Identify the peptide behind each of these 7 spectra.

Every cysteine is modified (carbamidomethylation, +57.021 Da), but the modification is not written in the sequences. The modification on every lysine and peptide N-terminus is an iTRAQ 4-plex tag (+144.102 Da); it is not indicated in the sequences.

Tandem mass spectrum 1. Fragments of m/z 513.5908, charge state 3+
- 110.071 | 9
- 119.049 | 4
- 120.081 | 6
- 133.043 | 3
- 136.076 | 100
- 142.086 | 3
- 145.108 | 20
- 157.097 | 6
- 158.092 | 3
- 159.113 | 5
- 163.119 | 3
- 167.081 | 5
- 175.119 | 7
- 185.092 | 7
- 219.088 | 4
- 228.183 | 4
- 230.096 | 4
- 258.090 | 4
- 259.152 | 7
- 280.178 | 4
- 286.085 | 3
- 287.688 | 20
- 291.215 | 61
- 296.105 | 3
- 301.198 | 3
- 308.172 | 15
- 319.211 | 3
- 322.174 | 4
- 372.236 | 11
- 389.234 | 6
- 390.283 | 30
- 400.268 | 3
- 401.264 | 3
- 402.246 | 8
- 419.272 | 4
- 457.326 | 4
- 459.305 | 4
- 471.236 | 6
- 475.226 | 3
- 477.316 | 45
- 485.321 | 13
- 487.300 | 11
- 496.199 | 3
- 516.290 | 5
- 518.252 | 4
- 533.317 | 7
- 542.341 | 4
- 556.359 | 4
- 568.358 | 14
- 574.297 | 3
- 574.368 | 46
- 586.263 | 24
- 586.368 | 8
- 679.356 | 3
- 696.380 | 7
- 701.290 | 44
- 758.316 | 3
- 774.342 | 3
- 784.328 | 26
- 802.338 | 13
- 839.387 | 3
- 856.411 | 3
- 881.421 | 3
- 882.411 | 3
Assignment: YYDDTYPSVK (prob. 99%)
PTMs: only the fixed ones | Elemental formula: C66[13C]6H103N13[15N]2O22 | Protein: Coatomer subunit zeta-1 (Copz1, P61924) | Protein positions: 30-39 | Species: Mus musculus
Fragment matches: 136.08 [immonium Y], 291.22 [y1+], 574.37 [y4+], 477.32 [y3+], 701.29 [b4+], 390.28 [y2+], 784.33 [b5-H2O+], 586.26 [b3+], 145.11 [intact tag], 287.69 [y4++], 308.17 [b1+], 802.34 [b5+], 185.09 [int(PS)], 471.24 [b2+], 157.10 [int(PS-CO)], 167.08 [int(PS-H2O)], 556.36 [y4-H2O+], 459.31 [y3-H2O+], 280.18 [a1+], 774.34 [a5+]

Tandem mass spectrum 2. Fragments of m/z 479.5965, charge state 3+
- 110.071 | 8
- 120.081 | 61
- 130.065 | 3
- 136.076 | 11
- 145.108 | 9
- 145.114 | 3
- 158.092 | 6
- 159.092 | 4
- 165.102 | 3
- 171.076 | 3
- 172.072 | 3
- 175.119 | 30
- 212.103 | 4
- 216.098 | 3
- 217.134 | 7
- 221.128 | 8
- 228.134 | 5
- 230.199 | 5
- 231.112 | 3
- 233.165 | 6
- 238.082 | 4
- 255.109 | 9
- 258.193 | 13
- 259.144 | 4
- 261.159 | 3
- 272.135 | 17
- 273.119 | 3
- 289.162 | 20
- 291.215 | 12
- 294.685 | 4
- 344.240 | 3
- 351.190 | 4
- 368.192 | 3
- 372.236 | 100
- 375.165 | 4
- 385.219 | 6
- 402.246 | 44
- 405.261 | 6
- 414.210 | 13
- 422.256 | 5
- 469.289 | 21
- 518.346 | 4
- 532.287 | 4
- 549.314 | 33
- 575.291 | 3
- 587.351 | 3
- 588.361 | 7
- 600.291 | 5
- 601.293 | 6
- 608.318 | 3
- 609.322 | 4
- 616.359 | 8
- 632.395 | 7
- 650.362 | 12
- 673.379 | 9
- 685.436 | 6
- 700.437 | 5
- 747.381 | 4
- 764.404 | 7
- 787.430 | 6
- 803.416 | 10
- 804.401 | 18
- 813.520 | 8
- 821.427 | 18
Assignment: LNPFGNTFLNR (prob. 99%)
PTMs: only the fixed ones | Elemental formula: C63[13C]3H101N18[15N]O17 | Protein: EH domain-containing protein 2 (Ehd2, Q8BH64) | Protein positions: 125-135 | Species: Mus musculus
Fragment matches: 372.24 [b2+], 120.08 [immonium F], 402.25 [y3+], 549.31 [y4+], 175.12 [y1+], 469.29 [b3+], 289.16 [y2+], 804.40 [y7-NH3+], 821.43 [y7+], 272.14 [y2-NH3+], 258.19 [b1+], 650.36 [y5+], 803.42 [y7-H2O+], 145.11 [intact tag], 255.11 [int(GNT-H2O)], 673.38 [b5+], 616.36 [b4+], 764.40 [y6+], 588.36 [a4+], 385.22 [y3-NH3+], 233.17 [int(FL-CO)], 158.09 [y1-NH3+], 228.13 [int(LN)], 230.20 [a1+], 747.38 [y6-NH3+], 532.29 [y4-NH3+], 212.10 [int(NP)], 273.12 [int(GNT)], 344.24 [a2+], 216.10 [int(NT)], 261.16 [int(FL)], 172.07 [int(GN)]

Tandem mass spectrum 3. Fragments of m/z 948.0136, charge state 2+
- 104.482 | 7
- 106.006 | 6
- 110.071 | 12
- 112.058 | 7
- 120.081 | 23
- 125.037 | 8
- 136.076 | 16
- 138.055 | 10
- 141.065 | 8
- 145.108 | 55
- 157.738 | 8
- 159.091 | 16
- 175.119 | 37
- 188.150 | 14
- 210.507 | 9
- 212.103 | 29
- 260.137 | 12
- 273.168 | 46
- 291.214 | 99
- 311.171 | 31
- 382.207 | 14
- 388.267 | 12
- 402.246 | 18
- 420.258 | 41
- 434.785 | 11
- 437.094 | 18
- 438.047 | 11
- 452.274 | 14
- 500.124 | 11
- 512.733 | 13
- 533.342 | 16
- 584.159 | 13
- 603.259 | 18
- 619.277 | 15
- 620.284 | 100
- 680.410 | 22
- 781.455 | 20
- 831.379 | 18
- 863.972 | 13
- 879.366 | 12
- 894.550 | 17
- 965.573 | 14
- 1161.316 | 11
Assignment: QMTDPNVALTFLEK (prob. 99%)
PTMs: only the fixed ones | Elemental formula: C79[13C]6H139N19[15N]2O25S | Protein: 26S proteasome non-ATPase regulatory subunit 13 (Psmd13, Q9WVJ2) | Protein positions: 86-99 | Species: Mus musculus
Fragment matches: 620.28 [b4+], 291.21 [y1+], 145.11 [intact tag], 273.17 [b1+], 420.26 [y2+], 311.17 [int(PNV)], 212.10 [int(PN)], 120.08 [immonium F], 680.41 [y4+], 781.46 [y5+], 402.25 [y2-H2O+], 603.26 [b4-NH3+], 831.38 [b6+], 894.55 [y6+], 533.34 [y3+], 965.57 [y7+], 382.21 [int(PNVA)]

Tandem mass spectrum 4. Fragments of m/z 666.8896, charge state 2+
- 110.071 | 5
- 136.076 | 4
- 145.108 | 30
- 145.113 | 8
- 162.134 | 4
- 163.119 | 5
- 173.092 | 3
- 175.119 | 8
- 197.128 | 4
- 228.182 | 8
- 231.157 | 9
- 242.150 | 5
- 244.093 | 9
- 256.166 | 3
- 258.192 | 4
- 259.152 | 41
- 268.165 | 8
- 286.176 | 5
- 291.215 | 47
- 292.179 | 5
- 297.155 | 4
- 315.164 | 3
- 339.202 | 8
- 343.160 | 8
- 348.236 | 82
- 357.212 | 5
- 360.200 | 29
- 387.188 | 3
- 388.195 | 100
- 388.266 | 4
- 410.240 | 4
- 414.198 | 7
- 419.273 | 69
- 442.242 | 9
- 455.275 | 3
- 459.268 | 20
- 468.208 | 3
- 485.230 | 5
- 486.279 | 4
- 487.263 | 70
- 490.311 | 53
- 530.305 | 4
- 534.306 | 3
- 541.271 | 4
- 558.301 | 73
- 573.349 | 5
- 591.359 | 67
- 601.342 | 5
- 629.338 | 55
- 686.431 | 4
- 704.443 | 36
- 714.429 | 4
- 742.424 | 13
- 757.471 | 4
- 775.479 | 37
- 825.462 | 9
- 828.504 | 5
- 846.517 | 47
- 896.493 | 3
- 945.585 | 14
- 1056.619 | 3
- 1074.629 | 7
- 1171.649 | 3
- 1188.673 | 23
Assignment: NEVAALTAAGK (prob. 99%)
PTMs: only the fixed ones | Elemental formula: C52[13C]6H101N15[15N]2O18 | Protein: ATP synthase F(1) complex subunit gamma, mitochondrial (Atp5f1c, Q91VR2) | Protein positions: 116-126 | Species: Mus musculus
Fragment matches: 388.20 [b2+], 348.24 [y2+], 558.30 [b4+], 487.26 [b3+], 419.27 [y3+], 591.36 [y5+], 629.34 [b5+], 490.31 [y4+], 291.22 [y1+], 846.52 [y8+], 259.15 [b1+], 775.48 [y7+], 704.44 [y6+], 145.11 [intact tag], 360.20 [a2+], 459.27 [a3+], 945.59 [y9+], 742.42 [b6+], 825.46 [b7-H2O+], 231.16 [a1+], 268.17 [int(ALT-H2O)], 1074.63 [y10+], 828.50 [y8-H2O+], 286.18 [int(ALT)], 573.35 [y5-H2O+], 601.34 [a5+], 357.21 [int(AALT)], 242.15 [int(VAA)], 757.47 [y7-H2O+], 530.31 [a4+], 686.43 [y6-H2O+], 714.43 [a6+], 541.27 [b4-NH3+], 256.17 [int(AAL)], 896.49 [b8-H2O+], 1056.62 [y10-H2O+], 173.09 [int(TA)]

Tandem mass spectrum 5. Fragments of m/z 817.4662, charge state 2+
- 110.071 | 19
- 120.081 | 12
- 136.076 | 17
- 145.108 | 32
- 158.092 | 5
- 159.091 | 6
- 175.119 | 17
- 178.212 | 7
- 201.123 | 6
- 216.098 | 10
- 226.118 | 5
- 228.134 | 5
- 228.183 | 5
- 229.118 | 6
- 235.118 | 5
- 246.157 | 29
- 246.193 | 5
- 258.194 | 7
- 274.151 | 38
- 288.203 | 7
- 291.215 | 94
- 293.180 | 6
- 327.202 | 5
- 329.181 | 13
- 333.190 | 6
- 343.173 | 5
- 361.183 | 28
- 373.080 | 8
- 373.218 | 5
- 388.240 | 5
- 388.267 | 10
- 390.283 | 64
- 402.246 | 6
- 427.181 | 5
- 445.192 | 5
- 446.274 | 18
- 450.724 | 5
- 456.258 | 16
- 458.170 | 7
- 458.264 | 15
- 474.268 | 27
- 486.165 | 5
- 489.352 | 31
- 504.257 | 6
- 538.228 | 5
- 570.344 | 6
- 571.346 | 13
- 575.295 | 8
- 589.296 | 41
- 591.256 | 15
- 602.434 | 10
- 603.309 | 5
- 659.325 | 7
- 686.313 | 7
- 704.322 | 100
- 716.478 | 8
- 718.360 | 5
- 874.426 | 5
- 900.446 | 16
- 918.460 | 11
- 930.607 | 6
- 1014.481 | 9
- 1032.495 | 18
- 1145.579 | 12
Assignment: ESLDDLTNLVVK (prob. 99%)
PTMs: only the fixed ones | Elemental formula: C66[13C]6H124N16[15N]2O24 | Protein: Insulin-degrading enzyme (Ide, Q9JHR7) | Protein positions: 262-273 | Species: Mus musculus
Fragment matches: 704.32 [b5+], 291.22 [y1+], 390.28 [y2+], 589.30 [b4+], 274.15 [b1+], 145.11 [intact tag], 489.35 [y3+], 246.16 [a1+], 361.18 [b2+], 474.27 [b3+], 1032.50 [b8+], 446.27 [a3+], 900.45 [b7-H2O+], 456.26 [b3-H2O+], 329.18 [int(LTN)], 1145.58 [b9+], 918.46 [b7+], 216.10 [int(TN)], 602.43 [y4+], 1014.48 [b8-H2O+], 716.48 [y5+], 686.31 [b5-H2O+], 930.61 [y7+], 201.12 [int(SL)], 229.12 [int(LD)], 333.19 [a2+], 228.13 [int(NL)], 445.19 [int(DDLT)], 343.17 [b2-H2O+], 327.20 [int(NLV)]

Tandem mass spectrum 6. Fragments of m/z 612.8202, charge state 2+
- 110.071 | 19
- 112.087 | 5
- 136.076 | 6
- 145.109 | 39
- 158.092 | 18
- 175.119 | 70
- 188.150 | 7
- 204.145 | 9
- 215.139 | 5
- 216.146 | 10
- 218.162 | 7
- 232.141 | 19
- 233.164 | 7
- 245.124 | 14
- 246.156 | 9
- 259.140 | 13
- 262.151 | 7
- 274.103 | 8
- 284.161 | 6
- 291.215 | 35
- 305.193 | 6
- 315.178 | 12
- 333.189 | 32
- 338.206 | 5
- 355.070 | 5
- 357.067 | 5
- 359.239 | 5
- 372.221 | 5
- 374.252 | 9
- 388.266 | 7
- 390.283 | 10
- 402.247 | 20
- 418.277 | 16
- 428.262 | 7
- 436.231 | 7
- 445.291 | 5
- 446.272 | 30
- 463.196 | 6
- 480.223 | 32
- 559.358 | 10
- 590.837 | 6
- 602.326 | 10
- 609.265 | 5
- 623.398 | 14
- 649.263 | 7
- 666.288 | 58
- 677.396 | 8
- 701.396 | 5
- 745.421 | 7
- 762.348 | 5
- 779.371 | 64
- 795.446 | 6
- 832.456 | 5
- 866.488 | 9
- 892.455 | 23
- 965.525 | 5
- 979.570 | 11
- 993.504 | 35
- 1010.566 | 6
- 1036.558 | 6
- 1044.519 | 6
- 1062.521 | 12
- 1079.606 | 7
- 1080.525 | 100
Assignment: STIIGESMSR (prob. 99%)
PTMs: only the fixed ones | Elemental formula: C47[13C]3H89N14[15N]O18S | Protein: Arginine--tRNA ligase, cytoplasmic (Rars1, Q9D0I9) | Protein positions: 214-223 | Species: Mus musculus
Fragment matches: 175.12 [y1+], 779.37 [y7+], 666.29 [y6+], 145.11 [intact tag], 993.50 [y9+], 333.19 [b2+], 480.22 [y4+], 446.27 [b3+], 892.46 [y8+], 232.14 [b1+], 158.09 [y1-NH3+], 418.28 [a3+], 245.12 [y2-NH3+], 315.18 [b2-H2O+], 559.36 [b4+], 204.15 [a1+], 274.10 [int(GES)], 262.15 [y2+], 745.42 [b6+], 428.26 [b3-H2O+], 649.26 [y6-NH3+], 463.20 [y4-NH3+], 305.19 [a2+], 609.27 [y5+], 762.35 [y7-NH3+], 112.09 [immonium R-NH3], 215.14 [int(TI)], 832.46 [b7+]

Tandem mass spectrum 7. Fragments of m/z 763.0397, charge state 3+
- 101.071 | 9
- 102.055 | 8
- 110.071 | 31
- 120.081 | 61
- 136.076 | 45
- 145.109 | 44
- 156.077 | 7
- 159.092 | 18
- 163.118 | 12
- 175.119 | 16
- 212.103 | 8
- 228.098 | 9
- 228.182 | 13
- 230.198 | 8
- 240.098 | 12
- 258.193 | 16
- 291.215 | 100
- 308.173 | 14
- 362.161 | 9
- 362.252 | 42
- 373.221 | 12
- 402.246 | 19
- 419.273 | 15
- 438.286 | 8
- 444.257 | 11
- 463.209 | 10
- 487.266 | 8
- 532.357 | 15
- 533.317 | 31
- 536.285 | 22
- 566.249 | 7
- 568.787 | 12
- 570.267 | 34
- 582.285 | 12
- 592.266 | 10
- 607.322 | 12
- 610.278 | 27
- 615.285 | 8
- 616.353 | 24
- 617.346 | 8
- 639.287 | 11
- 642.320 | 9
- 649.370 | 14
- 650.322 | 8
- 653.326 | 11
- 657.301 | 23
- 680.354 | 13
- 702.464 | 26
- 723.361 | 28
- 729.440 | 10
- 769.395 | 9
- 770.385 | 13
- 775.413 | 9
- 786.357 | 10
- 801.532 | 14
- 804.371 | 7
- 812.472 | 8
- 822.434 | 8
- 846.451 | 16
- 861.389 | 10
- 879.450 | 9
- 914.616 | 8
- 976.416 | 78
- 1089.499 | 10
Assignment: AVEYYFASDASAVIEHTNR (prob. 90%)
PTMs: only the fixed ones | Elemental formula: C99[13C]3H151N26[15N]O33 | Protein: Glutamine--fructose-6-phosphate aminotransferase [isomerizing] 1 (Gfpt1, P47856) | Protein positions: 270-288 | Species: Mus musculus
Fragment matches: 120.08 [immonium F], 136.08 [immonium Y], 145.11 [intact tag], 110.07 [immonium H], 175.12 [y1+], 770.39 [b5+], 607.32 [b4+], 444.26 [b3+], 639.29 [y5-NH3+], 769.40 [y6+], 650.32 [y12++], 102.06 [immonium E]

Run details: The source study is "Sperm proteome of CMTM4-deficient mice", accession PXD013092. The analysed material came from Mus musculus. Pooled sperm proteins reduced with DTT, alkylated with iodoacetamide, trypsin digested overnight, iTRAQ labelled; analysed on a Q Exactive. Recorded for this sample: material: sperm; itraq mix: Cmtm4 knockout and wild type. The sample was digested using trypsin. Source instrument: Q Exactive.